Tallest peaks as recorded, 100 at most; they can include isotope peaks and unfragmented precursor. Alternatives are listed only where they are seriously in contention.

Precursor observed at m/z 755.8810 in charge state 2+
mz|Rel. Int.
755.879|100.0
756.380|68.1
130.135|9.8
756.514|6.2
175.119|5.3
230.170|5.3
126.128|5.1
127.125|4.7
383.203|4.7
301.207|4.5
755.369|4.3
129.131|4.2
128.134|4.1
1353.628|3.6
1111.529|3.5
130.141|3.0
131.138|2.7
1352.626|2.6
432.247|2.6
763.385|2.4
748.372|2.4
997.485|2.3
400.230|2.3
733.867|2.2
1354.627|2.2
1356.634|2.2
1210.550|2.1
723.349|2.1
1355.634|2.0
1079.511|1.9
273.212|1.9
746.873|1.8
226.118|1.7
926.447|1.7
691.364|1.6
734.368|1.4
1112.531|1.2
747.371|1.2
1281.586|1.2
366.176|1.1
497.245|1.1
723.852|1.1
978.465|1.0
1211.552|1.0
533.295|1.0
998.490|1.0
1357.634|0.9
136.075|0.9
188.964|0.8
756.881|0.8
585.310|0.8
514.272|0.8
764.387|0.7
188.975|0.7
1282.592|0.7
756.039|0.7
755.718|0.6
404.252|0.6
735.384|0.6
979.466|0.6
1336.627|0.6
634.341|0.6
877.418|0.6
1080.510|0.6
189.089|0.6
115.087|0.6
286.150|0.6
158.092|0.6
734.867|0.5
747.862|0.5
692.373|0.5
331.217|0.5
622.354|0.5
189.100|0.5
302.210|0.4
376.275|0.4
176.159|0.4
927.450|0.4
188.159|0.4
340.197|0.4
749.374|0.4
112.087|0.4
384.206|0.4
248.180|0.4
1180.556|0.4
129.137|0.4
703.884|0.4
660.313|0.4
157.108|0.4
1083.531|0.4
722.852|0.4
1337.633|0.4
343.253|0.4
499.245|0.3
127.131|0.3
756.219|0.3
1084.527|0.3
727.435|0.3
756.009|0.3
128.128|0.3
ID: (tmt)-AMTTEYANPQR
Probability: 99%
Protein match: Tryptophan--tRNA ligase (trpS, A0A6P1ZBC1); Position in protein: 48-58
Fragment ions: {"112.087": "imm. R-NH3", "126.128": "reporter ion", "127.125": "reporter ion", "127.131": "reporter ion", "128.128": "reporter ion", "128.134": "reporter ion", "129.131": "reporter ion", "129.137": "reporter ion", "130.135": "reporter ion", "130.141": "reporter ion", "131.138": "reporter ion", "136.075": "imm. Y", "157.108": "y_1-H2O", "158.092": "y_1-NH3", "175.119": "y_1", "226.118": "int PQ", "230.170": "whole tag", "273.212": "a_1", "286.150": "y_2-NH3", "301.207": "b_1", "302.210": "b_1 13C", "366.176": "y_6-NH3^2", "383.203": "y_3-NH3", "384.206": "y_3-NH3 13C", "400.230": "y_3", "404.252": "a_2", "432.247": "b_2", "497.245": "y_4-NH3", "514.272": "y_4", "533.295": "b_3", "585.310": "y_5", "634.341": "b_4", "746.873": "precursor-H2O^2", "747.371": "precursor-H2O^2 13C", "748.372": "y_6", "749.374": "y_6 13C", "755.879": "precursor^2", "763.385": "b_5", "764.387": "b_5 13C", "877.418": "y_7", "926.447": "b_6", "927.450": "b_6 13C", "978.465": "y_8", "979.466": "y_8 13C", "997.485": "b_7", "998.490": "b_7 13C", "1079.511": "y_9", "1080.510": "y_9 13C", "1083.531": "a_8", "1084.527": "a_8 13C", "1111.529": "b_8", "1112.531": "b_8 13C", "1210.550": "y_10", "1211.552": "y_10 13C", "1336.627": "b_10", "1337.633": "b_10 13C"}

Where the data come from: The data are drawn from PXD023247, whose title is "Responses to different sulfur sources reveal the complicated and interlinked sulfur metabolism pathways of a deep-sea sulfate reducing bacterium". The sample is from Oceanidesulfovibrio marinus. The sample: run type: fraction series; strain: CS1; material: cells. Enzymatic digestion was performed using trypsin. Tandem mass spectra were obtained on Q Exactive Plus by means of HCD fragmentation.